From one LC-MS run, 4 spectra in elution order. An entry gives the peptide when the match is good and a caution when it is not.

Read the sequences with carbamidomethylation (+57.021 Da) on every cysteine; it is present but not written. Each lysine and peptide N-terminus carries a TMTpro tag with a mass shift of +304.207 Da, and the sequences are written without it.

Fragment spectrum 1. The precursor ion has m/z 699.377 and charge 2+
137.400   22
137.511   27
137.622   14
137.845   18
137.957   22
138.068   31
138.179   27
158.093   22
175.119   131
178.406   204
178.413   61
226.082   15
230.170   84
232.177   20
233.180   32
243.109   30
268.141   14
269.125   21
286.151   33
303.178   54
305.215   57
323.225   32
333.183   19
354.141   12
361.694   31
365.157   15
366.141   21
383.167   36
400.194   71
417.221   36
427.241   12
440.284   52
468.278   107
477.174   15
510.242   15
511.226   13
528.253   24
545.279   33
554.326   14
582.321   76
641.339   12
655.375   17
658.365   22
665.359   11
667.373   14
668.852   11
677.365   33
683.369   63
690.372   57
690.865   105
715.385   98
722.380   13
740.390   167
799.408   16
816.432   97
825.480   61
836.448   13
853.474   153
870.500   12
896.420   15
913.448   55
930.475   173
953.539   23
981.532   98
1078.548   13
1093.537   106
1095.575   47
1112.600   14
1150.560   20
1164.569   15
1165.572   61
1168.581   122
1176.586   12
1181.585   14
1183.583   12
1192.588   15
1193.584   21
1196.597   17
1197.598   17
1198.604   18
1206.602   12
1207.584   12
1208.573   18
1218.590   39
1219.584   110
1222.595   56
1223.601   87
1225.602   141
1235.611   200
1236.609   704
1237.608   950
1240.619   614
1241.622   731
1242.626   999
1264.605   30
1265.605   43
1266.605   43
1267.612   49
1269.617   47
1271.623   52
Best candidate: YNTGLQNQR
Conf.: 99%
Calculated monoisotopic mass: 1396.7384 Da; Source protein: Prolyl endopeptidase (PREP, P48147); Species: Homo sapiens; Measured neutral mass: 1396.739 Da; Specificity: one end was not made by the enzyme
Ions assigned: 175.119: y1, 303.178: y2, 417.221: y3, 545.279: y4, 658.365: y5, 715.385: y6, 816.432: y7, 930.475: y8, 468.278: b1, 582.321: b2, 683.369: b3, 740.390: b4, 853.474: b5, 981.532: b6, 1095.575: b7, 158.093: y1-NH3, 286.151: y2-NH3, 400.194: y3-NH3, 528.253: y4-NH3, 641.339: y5-NH3, 799.408: y7-NH3, 913.448: y8-NH3, 665.359: b3-H2O, 722.380: b4-H2O, 836.448: b5-NH3, 1078.548: b7-NH3, 1206.602: b8-NH3, 440.284: a1, 554.326: a2, 655.375: a3, 825.480: a5, 953.539: a6, 690.372: precursor-H2O(2+), 690.865: precursor-NH3(2+), 305.215: tag ion

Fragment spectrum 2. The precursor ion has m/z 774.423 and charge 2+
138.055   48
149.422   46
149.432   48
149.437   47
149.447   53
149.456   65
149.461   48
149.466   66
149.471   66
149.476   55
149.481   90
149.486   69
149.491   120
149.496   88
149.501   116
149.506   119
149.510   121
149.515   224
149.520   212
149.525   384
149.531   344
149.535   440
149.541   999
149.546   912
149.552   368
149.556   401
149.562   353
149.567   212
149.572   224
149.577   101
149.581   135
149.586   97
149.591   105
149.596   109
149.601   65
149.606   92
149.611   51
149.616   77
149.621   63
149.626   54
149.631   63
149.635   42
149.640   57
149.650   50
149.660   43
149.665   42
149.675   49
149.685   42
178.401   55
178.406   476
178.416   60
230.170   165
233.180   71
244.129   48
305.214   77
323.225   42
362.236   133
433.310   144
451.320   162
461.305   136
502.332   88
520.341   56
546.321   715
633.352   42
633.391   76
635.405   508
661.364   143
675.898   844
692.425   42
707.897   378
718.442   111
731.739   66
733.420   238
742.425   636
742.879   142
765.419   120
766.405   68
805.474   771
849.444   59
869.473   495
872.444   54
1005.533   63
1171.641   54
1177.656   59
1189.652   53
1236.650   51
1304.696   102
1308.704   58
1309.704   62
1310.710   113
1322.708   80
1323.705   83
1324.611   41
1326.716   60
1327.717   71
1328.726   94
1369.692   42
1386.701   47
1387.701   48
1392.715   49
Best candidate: GVW[+31.9898]SM[+15.9949]PSK
Conf.: 40%
Runners-up: anything else - 60%
Measured neutral mass: 1546.831 Da
Ions assigned: 451.320: y1, 635.405: y3, 869.473: y5, 362.236: b1, 461.305: b2, 766.405: b4, 520.341: y2-H2O, 718.442: y4-CH4SO, 805.474: y5-CH4SO, 661.364: b3-H2O, 849.444: b5-CH4SO, 433.310: a2, 742.425: precursor-CH4SO(2+), 765.419: precursor-H2O(2+), 305.214: tag ion

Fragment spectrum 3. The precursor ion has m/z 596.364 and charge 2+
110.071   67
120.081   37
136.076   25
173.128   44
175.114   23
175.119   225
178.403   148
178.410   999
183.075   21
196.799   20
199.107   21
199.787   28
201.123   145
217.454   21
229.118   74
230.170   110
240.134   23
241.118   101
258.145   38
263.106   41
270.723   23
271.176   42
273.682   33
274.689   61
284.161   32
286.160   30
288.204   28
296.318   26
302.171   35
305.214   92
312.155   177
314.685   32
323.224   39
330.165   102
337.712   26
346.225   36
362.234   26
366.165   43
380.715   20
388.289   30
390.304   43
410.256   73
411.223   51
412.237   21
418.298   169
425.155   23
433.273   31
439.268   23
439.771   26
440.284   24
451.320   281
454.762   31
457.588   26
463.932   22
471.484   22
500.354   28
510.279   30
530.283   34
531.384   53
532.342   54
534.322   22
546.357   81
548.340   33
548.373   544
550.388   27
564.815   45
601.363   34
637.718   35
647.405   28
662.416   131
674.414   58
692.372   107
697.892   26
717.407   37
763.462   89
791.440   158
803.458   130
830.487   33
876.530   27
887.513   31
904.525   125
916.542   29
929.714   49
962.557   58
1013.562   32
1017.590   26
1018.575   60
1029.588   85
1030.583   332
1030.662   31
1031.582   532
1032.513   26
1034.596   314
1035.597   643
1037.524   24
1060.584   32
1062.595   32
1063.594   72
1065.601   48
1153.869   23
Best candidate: GLGCVLIR
Conf.: 85%
Runners-up: anything else - 15%
Calculated monoisotopic mass: 1190.7130 Da; Source protein: Adenine phosphoribosyltransferase (APRT, P07741); Species: Homo sapiens; Measured neutral mass: 1190.713 Da; Specificity: one end was not made by the enzyme
Ions assigned: 175.119: y1, 288.204: y2, 500.354: y4, 717.407: y6, 830.487: y7, 362.234: b1, 532.342: b3, 692.372: b4, 791.440: b5, 904.525: b6, 271.176: y2-NH3, 876.530: a6, 305.214: tag ion

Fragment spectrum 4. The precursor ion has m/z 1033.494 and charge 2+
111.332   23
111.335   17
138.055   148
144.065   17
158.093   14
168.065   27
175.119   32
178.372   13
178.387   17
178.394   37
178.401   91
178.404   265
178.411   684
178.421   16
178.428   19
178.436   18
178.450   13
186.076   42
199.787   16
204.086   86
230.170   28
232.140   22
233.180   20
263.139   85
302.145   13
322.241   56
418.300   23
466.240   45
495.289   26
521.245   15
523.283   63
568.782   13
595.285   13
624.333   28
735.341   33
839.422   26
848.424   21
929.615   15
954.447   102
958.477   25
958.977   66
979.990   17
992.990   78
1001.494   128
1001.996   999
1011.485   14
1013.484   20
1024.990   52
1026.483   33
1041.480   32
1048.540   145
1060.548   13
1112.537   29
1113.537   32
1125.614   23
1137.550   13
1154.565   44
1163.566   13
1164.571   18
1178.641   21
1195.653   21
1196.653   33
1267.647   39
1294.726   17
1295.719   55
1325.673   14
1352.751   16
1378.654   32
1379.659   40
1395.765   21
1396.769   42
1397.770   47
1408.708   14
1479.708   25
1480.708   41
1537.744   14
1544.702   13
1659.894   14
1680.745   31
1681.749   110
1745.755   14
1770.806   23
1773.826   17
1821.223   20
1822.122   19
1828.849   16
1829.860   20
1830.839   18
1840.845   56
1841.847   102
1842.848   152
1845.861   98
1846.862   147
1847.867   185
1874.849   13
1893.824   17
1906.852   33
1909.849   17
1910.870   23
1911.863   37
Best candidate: W[+31.9898]TSQDSLLGM[+15.9949]EFSGR
Conf.: 40%
Runners-up: anything else - 60%
Measured neutral mass: 2064.973 Da
Ions assigned: 175.119: y1, 232.140: y2, 466.240: y4, 595.285: y5, 1112.537: y10, 523.283: b1, 624.333: b2, 839.422: b4, 954.447: b5, 1041.480: b6, 1154.565: b7, 1267.647: b8, 158.093: y1-NH3, 302.145: y3-NH3, 735.341: y7-CH4SO, 848.424: y8-CH4SO, 1048.540: y10-CH4SO, 1163.566: y11-CH4SO, 1378.654: y13-CH4SO, 1479.708: y14-CH4SO, 1874.849: b14-NH3, 495.289: a1, 1013.484: a6, 1001.494: precursor-CH4SO(2+), 1024.990: precursor-NH3(2+), 1113.537: y10 iso1, 1164.571: y11-CH4SO iso1, 1379.659: y13-CH4SO iso1, 1480.708: y14-CH4SO iso1

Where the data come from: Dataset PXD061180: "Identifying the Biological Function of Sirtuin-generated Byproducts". Sample origin: Homo sapiens. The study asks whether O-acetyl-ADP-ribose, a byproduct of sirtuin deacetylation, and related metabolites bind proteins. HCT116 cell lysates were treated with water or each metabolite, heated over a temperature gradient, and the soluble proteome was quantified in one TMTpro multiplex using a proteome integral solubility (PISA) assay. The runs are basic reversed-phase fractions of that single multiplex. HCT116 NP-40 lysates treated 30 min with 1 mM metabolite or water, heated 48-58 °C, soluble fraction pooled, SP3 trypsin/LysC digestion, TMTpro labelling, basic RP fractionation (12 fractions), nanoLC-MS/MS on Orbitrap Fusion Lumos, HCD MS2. The sample: strain: HCT116; material: cell lysate; extract: soluble fraction after 48-58 °C heat gradient; multiplexed treatments: water control, O-acetyl-ADP-ribose, ADP-ribose, nicotinamide, NAD, AMP (1 mM each). Enzyme used for proteolysis: trypsin. Peptides were fragmented with HCD and the spectra were recorded on Orbitrap Fusion Lumos.